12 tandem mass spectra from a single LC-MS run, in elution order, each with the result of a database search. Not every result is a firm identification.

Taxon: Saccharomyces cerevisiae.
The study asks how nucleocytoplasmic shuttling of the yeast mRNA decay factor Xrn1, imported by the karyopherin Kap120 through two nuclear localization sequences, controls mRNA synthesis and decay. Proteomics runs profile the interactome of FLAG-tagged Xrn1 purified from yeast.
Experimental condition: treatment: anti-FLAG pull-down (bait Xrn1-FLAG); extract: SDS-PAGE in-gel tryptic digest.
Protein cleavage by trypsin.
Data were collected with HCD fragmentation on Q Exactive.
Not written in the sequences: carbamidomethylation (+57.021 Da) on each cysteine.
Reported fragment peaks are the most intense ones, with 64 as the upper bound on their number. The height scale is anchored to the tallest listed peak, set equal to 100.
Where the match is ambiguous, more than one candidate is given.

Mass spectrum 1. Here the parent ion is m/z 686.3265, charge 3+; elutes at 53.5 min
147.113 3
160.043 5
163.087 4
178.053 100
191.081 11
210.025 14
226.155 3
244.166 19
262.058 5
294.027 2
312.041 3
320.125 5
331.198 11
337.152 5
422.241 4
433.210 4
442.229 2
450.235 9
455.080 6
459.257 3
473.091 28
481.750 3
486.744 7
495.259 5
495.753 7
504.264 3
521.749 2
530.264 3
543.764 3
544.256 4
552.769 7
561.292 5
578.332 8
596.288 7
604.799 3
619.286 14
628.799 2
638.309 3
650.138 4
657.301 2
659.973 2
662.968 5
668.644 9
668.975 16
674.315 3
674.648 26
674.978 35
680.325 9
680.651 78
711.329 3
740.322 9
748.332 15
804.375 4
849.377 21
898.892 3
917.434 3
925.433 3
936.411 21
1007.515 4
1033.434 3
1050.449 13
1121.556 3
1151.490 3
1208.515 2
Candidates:
1. KGEIKPSSGTNSTECQSPK, carrying a sodium ion in place of a proton (+21.982 Da) at an undetermined site: probable
Species: Saccharomyces cerevisiae
Assignments:
| m/z | ion |
|---|---|
| 680.651 | p-NH3(3+) |
| 936.411 | y8 |
| 849.377 | y7 |
| 244.166 | y2 |
| 748.332 | y6 |
| 619.286 | y5 |
| 1050.449 | y9 |
| 331.198 | y3 |
| 680.325 | p-H2O(3+) |
| 740.322 | y14(2+) |
| 450.235 | b4 |
| 578.332 | b5 |
| 495.753 | b10-NH3(2+) |
| 552.769 | b11-NH3(2+) |
| 596.288 | b12-NH3(2+) |
| 320.125 | b3-NH3 |
| 495.259 | b10-H2O(2+) |
| 561.292 | b11(2+) |
| 337.152 | b3 |
| 433.210 | b4-NH3 |
| 1007.515 | b10 |
| 422.241 | a4 |
| 804.375 | y15(2+) |
| 504.264 | b10(2+) |
| 147.113 | y1 |
| 1151.490 | y10 |
| 459.257 | y4 |
| 226.155 | y2-H2O |
| 711.329 | b14-NH3(2+) |
| 1033.434 | y9-NH3 |
| 604.799 | b12(2+) |
| 1121.556 | b11 |
| 898.892 | b17-NH3(2+) |
| 1208.515 | y11 |
| 442.229 | y4-NH3 |

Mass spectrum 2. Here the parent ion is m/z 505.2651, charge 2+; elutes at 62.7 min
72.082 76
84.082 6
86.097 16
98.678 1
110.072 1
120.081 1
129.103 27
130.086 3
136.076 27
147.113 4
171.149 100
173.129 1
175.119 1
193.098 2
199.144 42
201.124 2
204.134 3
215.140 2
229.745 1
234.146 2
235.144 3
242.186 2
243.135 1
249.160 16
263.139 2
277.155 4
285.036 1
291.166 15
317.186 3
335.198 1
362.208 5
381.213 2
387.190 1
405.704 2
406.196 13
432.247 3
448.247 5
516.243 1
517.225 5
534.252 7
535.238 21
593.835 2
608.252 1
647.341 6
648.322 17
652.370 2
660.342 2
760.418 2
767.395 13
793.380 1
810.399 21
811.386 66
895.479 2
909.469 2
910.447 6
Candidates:
1. VVYIQ(deam)DSGK: likely
2. VVYIQDSGK as its M+1 isotope: unlikely
Species: Saccharomyces cerevisiae
Assignments (top candidate):
| m/z | ion |
|---|---|
| 171.149 | a2 |
| 72.082 | imm(V) |
| 811.386 | y7 |
| 199.144 | b2 |
| 136.076 | imm(Y) |
| 129.103 | y1-H2O |
| 535.238 | y5 |
| 648.322 | y6 |
| 249.160 | YI-CO internal |
| 86.097 | imm(L/I) |
| 291.166 | y3 |
| 406.196 | y4 |
| 84.082 | imm(K-NH3) |
| 910.447 | y8 |
| 362.208 | b3 |
| 517.225 | y5-H2O |
| 147.113 | y1 |
| 277.155 | YI internal |
| 235.144 | VY-CO internal |
| 204.134 | y2 |
| 130.086 | y1-NH3 |
| 215.140 | IQ(deam)-CO internal |
| 263.139 | VY internal |
| 793.380 | y7-H2O |
| 243.135 | IQ(deam) internal |

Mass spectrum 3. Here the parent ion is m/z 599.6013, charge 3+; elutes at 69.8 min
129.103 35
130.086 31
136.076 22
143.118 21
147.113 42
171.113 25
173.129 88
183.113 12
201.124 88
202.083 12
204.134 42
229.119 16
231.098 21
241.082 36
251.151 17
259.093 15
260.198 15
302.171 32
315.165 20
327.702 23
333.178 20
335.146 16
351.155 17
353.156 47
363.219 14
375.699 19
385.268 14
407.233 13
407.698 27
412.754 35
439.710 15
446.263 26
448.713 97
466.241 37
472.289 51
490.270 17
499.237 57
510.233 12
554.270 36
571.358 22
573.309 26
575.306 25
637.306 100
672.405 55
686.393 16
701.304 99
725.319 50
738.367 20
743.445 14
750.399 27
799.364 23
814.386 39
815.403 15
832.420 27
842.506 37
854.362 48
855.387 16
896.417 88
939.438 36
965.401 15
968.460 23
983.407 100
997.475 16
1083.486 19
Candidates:
1. SQHLSGDEEIM(ox)MM(diox)LK: unlikely
2. SQHLSGDEEIM(ox)M(diox)MLK: unlikely
3. SQHLSGDEEIMM(diox)M(ox)LK: unlikely
Species: Saccharomyces cerevisiae
Assignments (top candidate):
| m/z | ion |
|---|---|
| 983.407 | b9 |
| 637.306 | y5-CH4SO |
| 701.304 | y5 |
| 725.319 | b7 |
| 854.362 | b8 |
| 353.156 | b3 |
| 147.113 | y1 |
| 814.386 | y6 |
| 466.241 | b4 |
| 554.270 | y4 |
| 129.103 | y1-H2O |
| 130.086 | y1-NH3 |
| 407.698 | y6(2+) |
| 375.699 | y6-CH4SO(2+) |
| 351.155 | y5(2+) |
| 855.387 | y14(2+) |
| 335.146 | b3-H2O |
| 260.198 | y2 |
| 965.401 | b9-H2O |

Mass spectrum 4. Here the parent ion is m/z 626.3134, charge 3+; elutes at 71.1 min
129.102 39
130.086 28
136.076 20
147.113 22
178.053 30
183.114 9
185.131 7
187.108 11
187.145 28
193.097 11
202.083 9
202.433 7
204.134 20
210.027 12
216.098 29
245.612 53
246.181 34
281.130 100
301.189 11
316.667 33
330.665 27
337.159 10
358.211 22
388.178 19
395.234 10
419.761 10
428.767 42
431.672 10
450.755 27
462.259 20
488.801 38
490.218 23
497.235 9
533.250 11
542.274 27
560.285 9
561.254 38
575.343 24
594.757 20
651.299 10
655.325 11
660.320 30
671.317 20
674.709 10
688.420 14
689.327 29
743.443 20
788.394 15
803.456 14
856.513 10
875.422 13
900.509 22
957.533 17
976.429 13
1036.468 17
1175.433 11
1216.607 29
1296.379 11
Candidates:
1. HSHQAVN(deam)GSGPDLITDVK as its M+1 isotope: probable
Intensity explained: 52%
Backbone bonds with an ion: 12 of 17
Species: Saccharomyces cerevisiae
Assignments:
| m/z | ion |
|---|---|
| 281.130 | b5(2+) |
| 245.612 | b4(2+) |
| 129.102 | y1-H2O |
| 561.254 | b5 |
| 246.181 | y2 |
| 660.320 | b6 |
| 1216.607 | y12 |
| 130.086 | y1-NH3 |
| 330.665 | b6(2+) |
| 450.755 | y8(2+) |
| 575.343 | y5 |
| 490.218 | b4 |
| 147.113 | y1 |
| 900.509 | y8 |
| 594.757 | b12(2+) |
| 462.259 | y4 |
| 388.178 | b7(2+) |
| 957.533 | y9 |
| 803.456 | y7 |
| 688.420 | y6 |
| 976.429 | b10 |
| 651.299 | b13(2+) |
| 202.083 | GSG internal |

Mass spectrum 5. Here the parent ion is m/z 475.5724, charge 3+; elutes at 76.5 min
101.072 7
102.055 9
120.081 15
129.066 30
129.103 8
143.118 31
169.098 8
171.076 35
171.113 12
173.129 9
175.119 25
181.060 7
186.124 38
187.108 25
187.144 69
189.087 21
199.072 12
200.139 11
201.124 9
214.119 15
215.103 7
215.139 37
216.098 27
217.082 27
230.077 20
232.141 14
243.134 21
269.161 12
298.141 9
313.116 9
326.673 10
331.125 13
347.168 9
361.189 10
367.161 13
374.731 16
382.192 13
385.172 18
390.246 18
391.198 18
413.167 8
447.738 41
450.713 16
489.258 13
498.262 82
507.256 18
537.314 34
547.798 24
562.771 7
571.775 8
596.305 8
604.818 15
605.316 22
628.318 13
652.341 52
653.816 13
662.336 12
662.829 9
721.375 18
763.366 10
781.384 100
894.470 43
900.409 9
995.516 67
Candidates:
1. TN(deam)NVTLEDFSKR: likely
2. TNN(deam)VTLEDFSKR: unlikely
Species: Saccharomyces cerevisiae
Assignments (top candidate):
| m/z | ion |
|---|---|
| 781.384 | y6 |
| 498.262 | y8(2+) |
| 187.144 | TL-CO internal |
| 995.516 | y8 |
| 652.341 | y5 |
| 894.470 | y7 |
| 447.738 | y7(2+) |
| 186.124 | NV-CO internal |
| 215.139 | TL internal |
| 537.314 | y4 |
| 217.082 | b2 |
| 175.119 | y1 |
| 547.798 | y9(2+) |
| 243.134 | LE internal |
| 189.087 | a2 |
| 230.077 | N(deam)N internal |
| 390.246 | y3 |
| 391.198 | y6(2+) |
| 120.081 | imm(F) |
| 214.119 | NV internal |
| 604.818 | y10(2+) |
| 382.192 | y6-H2O(2+) |
| 489.258 | y8-H2O(2+) |
| 331.125 | b3 |
| 653.816 | y11-NH3(2+) |
| 199.072 | b2-H2O |
| 662.336 | y11(2+) |
| 269.161 | y4(2+) |
| 326.673 | y5(2+) |
| 102.055 | imm(E) |
| 201.124 | VT internal |
| 173.129 | VT-CO internal |
| 313.116 | b3-H2O |
| 413.167 | b4-NH3 |
| 596.305 | y10-NH3(2+) |

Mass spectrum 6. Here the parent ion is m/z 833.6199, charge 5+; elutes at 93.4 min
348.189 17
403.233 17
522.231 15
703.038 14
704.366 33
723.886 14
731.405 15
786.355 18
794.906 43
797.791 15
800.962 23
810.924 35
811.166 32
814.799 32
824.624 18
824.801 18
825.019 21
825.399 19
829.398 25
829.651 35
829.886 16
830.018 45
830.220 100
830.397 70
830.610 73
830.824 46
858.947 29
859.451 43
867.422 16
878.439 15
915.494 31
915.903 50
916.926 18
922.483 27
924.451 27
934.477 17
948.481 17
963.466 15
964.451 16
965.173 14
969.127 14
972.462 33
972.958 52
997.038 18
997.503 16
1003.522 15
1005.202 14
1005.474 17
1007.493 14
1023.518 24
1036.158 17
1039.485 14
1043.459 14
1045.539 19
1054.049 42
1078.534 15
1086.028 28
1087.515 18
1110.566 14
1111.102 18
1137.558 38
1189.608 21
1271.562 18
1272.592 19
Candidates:
1. RNDATNNQELDKNSTELLNYLKPKPLNDGYENISNK as its M+1 isotope: probable
Intensity explained: 44%
Backbone bonds with an ion: 15 of 35
Species: Saccharomyces cerevisiae
Assignments:
| m/z | ion |
|---|---|
| 830.220 | p-NH3(5+)+i |
| 972.958 | b17(2+)+i |
| 915.903 | b16(2+) |
| 830.018 | p-NH3(5+) |
| 794.906 | y14(2+) |
| 859.451 | y15(2+)+i |
| 1054.049 | y18(2+) |
| 972.462 | b17(2+) |
| 704.366 | y6 |
| 915.494 | y16(2+) |
| 858.947 | y15(2+) |
| 1086.028 | b19(2+) |
| 924.451 | y8 |
| 1045.539 | y18-NH3(2+) |
| 997.038 | y17(2+) |
| 1271.562 | b11 |
| 786.355 | b7 |
| 348.189 | y3 |
| 867.422 | y7 |
| 522.231 | b9(2+) |
| 963.466 | b17-H2O(2+) |
| 1039.485 | y9 |
| 703.038 | y18(3+) |
| 1043.459 | b9 |

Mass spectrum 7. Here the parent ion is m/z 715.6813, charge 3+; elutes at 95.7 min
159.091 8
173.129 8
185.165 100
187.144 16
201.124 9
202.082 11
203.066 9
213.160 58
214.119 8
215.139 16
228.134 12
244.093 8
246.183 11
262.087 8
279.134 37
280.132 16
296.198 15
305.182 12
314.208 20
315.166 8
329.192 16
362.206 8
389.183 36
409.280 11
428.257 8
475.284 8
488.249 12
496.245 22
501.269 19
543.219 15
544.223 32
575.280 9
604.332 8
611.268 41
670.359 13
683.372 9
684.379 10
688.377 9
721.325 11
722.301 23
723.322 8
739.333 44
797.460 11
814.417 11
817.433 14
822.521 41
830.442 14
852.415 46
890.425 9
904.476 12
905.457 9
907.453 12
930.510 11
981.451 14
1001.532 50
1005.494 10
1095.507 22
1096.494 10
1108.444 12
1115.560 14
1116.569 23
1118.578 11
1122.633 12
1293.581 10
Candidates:
1. VITLFTCSQNELQDSM(diox)VK: probable
Intensity explained: 46%
Backbone bonds with an ion: 9 of 17
Species: Saccharomyces cerevisiae
Assignments:
| m/z | ion |
|---|---|
| 185.165 | a2 |
| 213.160 | b2 |
| 852.415 | y7 |
| 739.333 | y6 |
| 611.268 | y5 |
| 722.301 | y6-NH3 |
| 1095.507 | y9 |
| 496.245 | y4 |
| 314.208 | b3 |
| 187.144 | IT-CO internal |
| 215.139 | IT internal |
| 296.198 | b3-H2O |
| 981.451 | y8 |
| 817.433 | b7-H2O |
| 409.280 | b4-H2O |
| 246.183 | y2 |
| 721.325 | y6-H2O |
| 1293.581 | y11-NH3 |
| 203.066 | DS internal |
| 262.087 | TC internal |
| 362.206 | TLF internal |
| 244.093 | NE internal |

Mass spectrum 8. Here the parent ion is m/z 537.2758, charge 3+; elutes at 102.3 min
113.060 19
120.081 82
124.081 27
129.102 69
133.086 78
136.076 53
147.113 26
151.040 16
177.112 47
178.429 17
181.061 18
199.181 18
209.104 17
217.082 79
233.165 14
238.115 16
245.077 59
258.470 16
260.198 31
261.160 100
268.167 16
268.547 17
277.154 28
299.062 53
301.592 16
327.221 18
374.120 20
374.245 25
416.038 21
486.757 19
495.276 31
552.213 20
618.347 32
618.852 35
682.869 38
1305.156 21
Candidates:
1. DEEFVKEIETELK as its M+1 isotope: likely
Assignments:
| m/z | ion |
|---|---|
| 120.081 | imm(F) |
| 217.082 | a2 |
| 129.102 | y1-H2O |
| 245.077 | b2 |
| 682.869 | y11(2+) |
| 618.852 | y10(2+)+i |
| 618.347 | y10(2+) |
| 260.198 | y2 |
| 495.276 | y8(2+) |
| 147.113 | y1 |
| 374.120 | b3 |

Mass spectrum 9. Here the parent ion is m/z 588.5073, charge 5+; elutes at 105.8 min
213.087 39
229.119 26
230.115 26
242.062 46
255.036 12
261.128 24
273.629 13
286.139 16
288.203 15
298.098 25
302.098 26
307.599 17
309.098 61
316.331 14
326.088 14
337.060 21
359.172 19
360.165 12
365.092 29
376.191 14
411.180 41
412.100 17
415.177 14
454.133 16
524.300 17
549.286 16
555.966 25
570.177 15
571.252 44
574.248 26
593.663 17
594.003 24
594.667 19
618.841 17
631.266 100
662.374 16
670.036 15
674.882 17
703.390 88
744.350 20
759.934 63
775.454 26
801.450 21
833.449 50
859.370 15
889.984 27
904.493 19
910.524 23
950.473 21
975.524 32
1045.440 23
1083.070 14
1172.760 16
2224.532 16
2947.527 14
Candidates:
1. HCIYGLDADLIM(ox)LGLSTHGPHFALLR as its M+2 isotope: confident
Intensity explained: 52%
Backbone bonds with an ion: 15 of 25
Species: Saccharomyces cerevisiae
Assignments:
| m/z | ion |
|---|---|
| 631.266 | b5 |
| 703.390 | y13(2+) |
| 759.934 | y14(2+) |
| 833.449 | y15(2+) |
| 411.180 | b3 |
| 889.984 | y16(2+) |
| 229.119 | LD internal |
| 574.248 | b4 |
| 302.098 | DAD internal |
| 298.098 | b2 |
| 555.966 | y15(3+) |
| 261.128 | IM(ox) internal |
| 594.003 | y16(3+)+i |
| 1045.440 | b9 |
| 910.524 | y8 |
| 801.450 | y15-CH4SO(2+) |
| 744.350 | b6 |
| 593.663 | y16(3+) |
| 524.300 | y9(2+) |
| 674.882 | y12(2+) |
| 286.139 | GLD internal |
| 859.370 | b7 |
| 288.203 | y2 |

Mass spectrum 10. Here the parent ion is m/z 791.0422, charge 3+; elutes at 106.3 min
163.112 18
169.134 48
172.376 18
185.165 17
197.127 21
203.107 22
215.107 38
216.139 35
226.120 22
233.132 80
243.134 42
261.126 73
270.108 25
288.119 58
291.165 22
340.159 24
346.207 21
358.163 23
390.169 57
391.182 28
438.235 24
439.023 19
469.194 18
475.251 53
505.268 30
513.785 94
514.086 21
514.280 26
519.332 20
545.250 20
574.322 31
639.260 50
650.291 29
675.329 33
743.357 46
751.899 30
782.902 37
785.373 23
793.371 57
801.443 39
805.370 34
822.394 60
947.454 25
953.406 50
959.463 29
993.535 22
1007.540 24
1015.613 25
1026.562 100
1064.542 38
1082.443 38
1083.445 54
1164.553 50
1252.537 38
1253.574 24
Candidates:
1. EDLELFQELGIECPEEFSGK as its M+2 isotope: probable
Intensity explained: 16%
Backbone bonds with an ion: 7 of 19
Species: Saccharomyces cerevisiae
Assignments:
| m/z | ion |
|---|---|
| 793.371 | y7 |
| 1083.445 | y9+i |
| 953.406 | y8 |
| 1082.443 | y9 |
| 1252.537 | y11 |
| 438.235 | y4 |
| 358.163 | b3 |
| 291.165 | y3 |
| 469.194 | b4-H2O |

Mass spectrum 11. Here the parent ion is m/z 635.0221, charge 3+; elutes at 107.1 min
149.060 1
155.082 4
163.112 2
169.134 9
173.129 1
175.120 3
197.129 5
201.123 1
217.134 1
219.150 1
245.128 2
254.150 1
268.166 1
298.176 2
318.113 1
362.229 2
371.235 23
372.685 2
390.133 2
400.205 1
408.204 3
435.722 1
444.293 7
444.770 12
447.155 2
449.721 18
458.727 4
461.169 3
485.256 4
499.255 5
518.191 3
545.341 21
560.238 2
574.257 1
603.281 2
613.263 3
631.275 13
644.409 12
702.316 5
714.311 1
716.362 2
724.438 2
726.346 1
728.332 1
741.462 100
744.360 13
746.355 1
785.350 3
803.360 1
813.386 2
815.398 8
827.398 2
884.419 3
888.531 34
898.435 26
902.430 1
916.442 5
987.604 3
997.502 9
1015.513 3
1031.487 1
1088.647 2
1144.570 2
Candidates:
1. IGPM(diox)EAIATVFPVTGLVR: probable
Intensity explained: 83%
Backbone bonds with an ion: 12 of 17
Species: Saccharomyces cerevisiae
Assignments:
| m/z | ion |
|---|---|
| 741.462 | y7 |
| 888.531 | y8 |
| 898.435 | b9-H2O |
| 371.235 | y7(2+) |
| 545.341 | y5 |
| 631.275 | b6 |
| 744.360 | b7 |
| 444.770 | y8(2+) |
| 644.409 | y6 |
| 997.502 | b10-H2O |
| 169.134 | PV-CO internal |
| 815.398 | b8 |
| 444.293 | y4 |
| 916.442 | b9 |
| 197.129 | PV internal |
| 155.082 | GP internal |
| 1015.513 | b10 |
| 987.604 | y9 |
| 175.120 | y1 |
| 613.263 | b6-H2O |
| 461.169 | PM(diox)EA internal |
| 362.229 | y7-H2O(2+) |
| 1088.647 | y10 |
| 447.155 | GPM(diox)E internal |
| 298.176 | PVT internal |
| 603.281 | a6 |
| 560.238 | b5 |
| 1144.570 | b11-H2O |
| 716.362 | a7 |
| 724.438 | y7-NH3 |
| 390.133 | PM(diox)E internal |
| 245.128 | FP internal |
| 726.346 | b7-H2O |
| 201.123 | TV internal |
| 318.113 | GPM(diox) internal |
| 574.257 | PM(diox)EAI internal |
| 268.166 | b3 |
| 217.134 | FP-CO internal |
| 173.129 | TV-CO internal |

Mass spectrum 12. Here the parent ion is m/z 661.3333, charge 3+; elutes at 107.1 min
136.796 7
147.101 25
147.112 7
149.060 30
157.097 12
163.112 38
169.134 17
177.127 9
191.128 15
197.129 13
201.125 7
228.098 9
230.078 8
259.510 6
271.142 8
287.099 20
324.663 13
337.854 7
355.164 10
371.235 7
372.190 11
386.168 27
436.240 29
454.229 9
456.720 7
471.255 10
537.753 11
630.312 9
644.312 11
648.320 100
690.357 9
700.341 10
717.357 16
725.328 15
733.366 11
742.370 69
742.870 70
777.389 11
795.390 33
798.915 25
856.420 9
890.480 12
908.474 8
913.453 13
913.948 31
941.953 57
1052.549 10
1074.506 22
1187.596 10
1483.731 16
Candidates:
1. VGNDIPVLEDLFPDTSTK with a sodium ion in place of a proton (+21.982 Da) (unlocalised): probable
Species: Saccharomyces cerevisiae
Assignments:
| m/z | ion |
|---|---|
| 648.320 | y6 |
| 742.870 | y13(2+)+i |
| 742.370 | y13(2+) |
| 941.953 | y17(2+) |
| 795.390 | y7 |
| 436.240 | y4 |
| 386.168 | b4 |
| 798.915 | y14(2+) |
| 1074.506 | b10 |
| 287.099 | GND internal |
| 169.134 | PV-CO internal |
| 1483.731 | y13 |
| 197.129 | PV internal |
| 324.663 | y6(2+) |
| 913.453 | y16(2+) |
| 157.097 | b2 |
| 644.312 | y11(2+) |
| 777.389 | y7-H2O |
| 733.366 | y13-H2O(2+) |
| 1187.596 | b11 |
| 856.420 | y15(2+) |
| 630.312 | y6-H2O |
| 230.078 | ND internal |
| 271.142 | b3 |
| 908.474 | y8 |
| 147.112 | y1 |